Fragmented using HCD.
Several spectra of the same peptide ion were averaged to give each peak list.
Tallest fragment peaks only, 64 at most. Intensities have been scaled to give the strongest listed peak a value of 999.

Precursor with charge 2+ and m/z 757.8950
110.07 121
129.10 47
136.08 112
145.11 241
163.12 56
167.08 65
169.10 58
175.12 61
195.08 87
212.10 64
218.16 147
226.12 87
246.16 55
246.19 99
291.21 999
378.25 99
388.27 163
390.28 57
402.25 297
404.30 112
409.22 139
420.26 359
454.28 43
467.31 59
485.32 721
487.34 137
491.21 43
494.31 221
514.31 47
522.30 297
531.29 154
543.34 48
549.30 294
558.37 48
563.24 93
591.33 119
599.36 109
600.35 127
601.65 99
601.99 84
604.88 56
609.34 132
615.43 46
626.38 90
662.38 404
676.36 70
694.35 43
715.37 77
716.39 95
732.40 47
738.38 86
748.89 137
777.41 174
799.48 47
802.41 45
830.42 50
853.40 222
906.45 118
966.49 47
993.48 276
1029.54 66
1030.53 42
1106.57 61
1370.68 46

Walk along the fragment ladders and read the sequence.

For precursor m/z 757.8950 and charge 2+: neutral mass 1513.775 Da.

y ions read from the C-terminal end; the starting point is water plus a proton (19.018):
y1 291.21: +272.19 = K(+144.10)
y2 420.26: +129.05 = E
y3 549.30: +129.04 = E
y4 662.38: +113.08 = L/I
y5 777.41: +115.03 = D
y6 906.45: +129.04 = E
y7 993.48: +87.03 = S
y8 1106.57: +113.09 = L/I
From: last y ion; to: whole peptide (MH+); difference: 408.21 = a gap (could be T + Y, after taking off the terminal +144.10, in either order)

Here is the b series, read from the N-terminus and starting from a proton (1.007):
b1 246.16: +245.15 = T with the terminal +144.10
b2 409.22: +163.06 = Y
b3 522.30: +113.08 = L/I
b4 609.34: +87.04 = S
b5 738.38: +129.04 = E
b6 853.40: +115.02 = D
b7 966.49: +113.09 = L/I
Step from the last b ion to MH+ less water: 530.28 = an unresolved gap

Assigned peptide [iTRAQ4plex]-TYLSEDIEEK[iTRAQ4plex], theoretical mass 1513.776 Da. The steps do not tell L from I, so the letters chosen there are not shown by the ladders.

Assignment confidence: 99%
Marked peaks:
| m/z | ion |
|---|---|
| 136.08 | imm Y |
| 145.11 | tag ion |
| 218.16 | a(1) |
| 246.16 | b(1) |
| 291.21 | y(1) |
| 402.25 | y(2)-H2O |
| 409.22 | b(2) |
| 420.26 | y(2) |
| 494.31 | a(3) |
| 522.30 | b(3) |
| 531.29 | y(3)-H2O |
| 549.30 | y(3) |
| 591.33 | b(4)-H2O |
| 609.34 | b(4) |
| 662.38 | y(4) |
| 738.38 | b(5) |
| 748.89 | prec-H2O++ |
| 777.41 | y(5) |
| 853.40 | b(6) |
| 906.45 | y(6) |
| 966.49 | b(7) |
| 993.48 | y(7) |
| 1106.57 | y(8) |